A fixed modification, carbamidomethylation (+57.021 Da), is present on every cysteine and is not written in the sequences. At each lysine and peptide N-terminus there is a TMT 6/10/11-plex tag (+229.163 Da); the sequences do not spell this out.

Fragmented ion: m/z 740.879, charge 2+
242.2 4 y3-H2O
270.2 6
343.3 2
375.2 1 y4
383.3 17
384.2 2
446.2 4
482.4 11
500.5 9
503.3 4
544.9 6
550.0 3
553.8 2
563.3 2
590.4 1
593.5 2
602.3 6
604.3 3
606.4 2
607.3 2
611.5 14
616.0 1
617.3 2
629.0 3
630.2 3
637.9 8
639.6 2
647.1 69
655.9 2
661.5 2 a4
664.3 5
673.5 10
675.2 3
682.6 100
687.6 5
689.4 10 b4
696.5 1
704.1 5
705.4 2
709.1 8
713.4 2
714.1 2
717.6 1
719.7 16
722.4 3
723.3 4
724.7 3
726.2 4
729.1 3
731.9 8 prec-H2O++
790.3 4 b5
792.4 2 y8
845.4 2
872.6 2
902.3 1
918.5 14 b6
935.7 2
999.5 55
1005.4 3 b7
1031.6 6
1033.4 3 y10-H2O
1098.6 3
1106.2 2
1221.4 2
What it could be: {"ISCVTQSTDAAV": "90%"}
Modified residues: only the fixed ones
Chemical formula: C58[13C]4H106N15[15N]O23S
Share of listed intensity explained: 11%
Cleavages seen: 5 of 11
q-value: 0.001
Protein: CKLF-like MARVEL transmembrane domain-containing protein 7 (CMTM7, Q96FZ5)
Residues: 164-175
Species: Homo sapiens
Precursor neutral mass: 1479.743 Da

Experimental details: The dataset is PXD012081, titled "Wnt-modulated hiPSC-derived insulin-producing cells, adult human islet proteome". Organism of origin: Homo sapiens. Conditions of this sample: run type: fraction series; material: hiPSC-derived pancreatic endocrine cells and adult pancreatic islets (mixed in TMT pool); extract: basic pH reversed-phase peptide fraction. Digestion was done with trypsin. The spectra come from Orbitrap Fusion, and fragmentation was by CID. Fragment tolerance: 0.5 m/z.